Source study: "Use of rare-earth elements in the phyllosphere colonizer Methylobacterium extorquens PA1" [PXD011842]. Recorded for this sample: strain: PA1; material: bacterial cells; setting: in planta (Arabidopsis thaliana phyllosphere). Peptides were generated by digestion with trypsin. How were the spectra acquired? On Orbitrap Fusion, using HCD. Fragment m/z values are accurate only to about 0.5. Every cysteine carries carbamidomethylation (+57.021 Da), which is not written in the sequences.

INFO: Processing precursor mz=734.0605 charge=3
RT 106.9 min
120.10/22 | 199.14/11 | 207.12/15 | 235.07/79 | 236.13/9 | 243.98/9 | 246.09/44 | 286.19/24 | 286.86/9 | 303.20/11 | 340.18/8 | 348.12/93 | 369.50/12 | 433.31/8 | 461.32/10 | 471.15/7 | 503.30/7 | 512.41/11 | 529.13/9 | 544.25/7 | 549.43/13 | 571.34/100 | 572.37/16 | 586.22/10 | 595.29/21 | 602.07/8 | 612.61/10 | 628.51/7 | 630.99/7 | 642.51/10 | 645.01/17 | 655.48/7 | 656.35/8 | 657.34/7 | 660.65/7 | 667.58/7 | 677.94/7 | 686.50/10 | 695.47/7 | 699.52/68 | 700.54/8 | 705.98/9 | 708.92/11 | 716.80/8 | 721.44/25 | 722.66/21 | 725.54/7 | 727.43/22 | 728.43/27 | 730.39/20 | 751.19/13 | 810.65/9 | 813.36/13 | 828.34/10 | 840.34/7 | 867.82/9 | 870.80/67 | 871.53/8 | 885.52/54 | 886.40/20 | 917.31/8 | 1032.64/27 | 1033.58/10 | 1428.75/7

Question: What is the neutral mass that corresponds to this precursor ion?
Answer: A neutral mass of 2199.160 Da follows from (m/z − 1.00728) × 3.

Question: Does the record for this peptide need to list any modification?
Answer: The answer is no.

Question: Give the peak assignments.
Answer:
| m/z | ion |
|---|---|
| 120.10 | Imm-F |
| 207.12 | a2 |
| 235.07 | b2 |
| 246.09 | y2 |
| 286.19 | y5++ |
| 348.12 | b3 |
| 433.31 | a4 |
| 461.32 | b4 |
| 571.34 | y5 |
| 572.37 | y5 13C |
| 642.51 | y6 |
| 686.50 | y13++ |
| 699.52 | y7 |
| 700.54 | y7 13C |
| 705.98 | y14-H2O++ |
| 728.43 | precursor-H2O+++ |
| 828.34 | y8 |
| 870.80 | y17++ |
| 885.52 | y9 |
| 886.40 | y9 13C |
| 1032.64 | y10 |
| 1033.58 | y10 13C |
| 1428.75 | y14 |

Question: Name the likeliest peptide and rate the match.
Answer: SFLIPTLGPELFGEGAPLDAR (very high, 99%)

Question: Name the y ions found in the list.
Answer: y2, y5, y6, y7, y8, y9, y10, y13, y14 and y17.